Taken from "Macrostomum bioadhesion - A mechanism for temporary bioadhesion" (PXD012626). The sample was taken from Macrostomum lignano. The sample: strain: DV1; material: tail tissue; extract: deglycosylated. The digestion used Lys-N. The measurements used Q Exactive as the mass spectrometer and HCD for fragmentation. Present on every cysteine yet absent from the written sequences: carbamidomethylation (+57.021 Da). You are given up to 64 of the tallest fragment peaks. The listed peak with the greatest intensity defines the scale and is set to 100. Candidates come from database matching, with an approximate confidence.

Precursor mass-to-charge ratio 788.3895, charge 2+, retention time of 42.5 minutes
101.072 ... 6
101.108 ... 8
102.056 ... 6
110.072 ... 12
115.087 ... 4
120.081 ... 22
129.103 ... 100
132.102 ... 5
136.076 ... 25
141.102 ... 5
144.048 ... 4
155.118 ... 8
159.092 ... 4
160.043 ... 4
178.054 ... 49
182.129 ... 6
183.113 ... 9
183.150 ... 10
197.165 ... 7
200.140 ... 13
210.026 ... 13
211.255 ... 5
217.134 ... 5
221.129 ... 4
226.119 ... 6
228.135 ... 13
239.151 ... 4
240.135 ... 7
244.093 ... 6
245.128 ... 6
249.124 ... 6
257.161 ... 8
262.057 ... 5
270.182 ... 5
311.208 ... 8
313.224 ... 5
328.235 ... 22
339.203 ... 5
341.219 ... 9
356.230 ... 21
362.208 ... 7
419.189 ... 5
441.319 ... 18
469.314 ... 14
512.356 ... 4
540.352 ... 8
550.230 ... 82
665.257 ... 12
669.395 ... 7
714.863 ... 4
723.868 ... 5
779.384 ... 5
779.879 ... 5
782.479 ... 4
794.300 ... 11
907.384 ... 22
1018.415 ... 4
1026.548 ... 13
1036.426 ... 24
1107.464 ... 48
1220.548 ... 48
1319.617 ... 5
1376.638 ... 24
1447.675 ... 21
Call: KAGVLAELEDMRDE
Certainty: confident
Other contenders: none close
PTMs: none; Elemental formula: C65H110N18O25S; Theoretical neutral mass: 1574.7610 Da; Precursor error: +2.2 ppm; Share of listed intensity explained: 60%; Backbone bonds with an ion: 12 of 13; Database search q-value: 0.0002; Measured neutral mass: 1574.764 Da; Order taken from the database: R12-D13
Assigned peaks: 419.189: y3, 550.230: y4, 665.257: y5, 794.300: y6, 907.384: y7, 1036.426: y8, 1107.464: y9, 1220.548: y10, 1319.617: y11, 1376.638: y12, 1447.675: y13, 200.140: b2, 257.161: b3, 356.230: b4, 469.314: b5, 540.352: b6, 669.395: b7, 782.479: b8, 1026.548: b10, 714.863: b13++, 1018.415: y8-H2O, 182.129: b2-H2O, 183.113: b2-NH3, 239.151: b3-H2O, 240.135: b3-NH3, 339.203: b4-NH3, 101.108: a1, 328.235: a4, 441.319: a5, 512.356: a6, 779.384: prec-H2O++, 779.879: prec-NH3++, 228.135: int(AGV), 270.182: int(GVL), 341.219: int(AGVL), 102.056: Imm-E